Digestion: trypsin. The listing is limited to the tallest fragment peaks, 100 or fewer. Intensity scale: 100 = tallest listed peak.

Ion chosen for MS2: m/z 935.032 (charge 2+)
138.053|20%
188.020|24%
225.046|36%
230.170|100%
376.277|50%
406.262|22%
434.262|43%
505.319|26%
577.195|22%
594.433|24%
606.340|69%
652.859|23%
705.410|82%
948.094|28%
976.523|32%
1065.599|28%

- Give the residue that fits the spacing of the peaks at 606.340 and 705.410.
  Measured gap 99.070 versus residue mass 99.068: a match to valine (V).

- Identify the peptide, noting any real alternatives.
  [TMT6plex]-GFTAVVGDFGLAEK[TMT6plex]
Est. probability: 99%

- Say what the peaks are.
  * 376.277 = y1
* 505.319 = y2
* 1065.599 = y8
* 434.262 = b2
* 606.340 = b4
* 705.410 = b5
* 976.523 = b8
* 406.262 = a2
* 230.170 = whole tag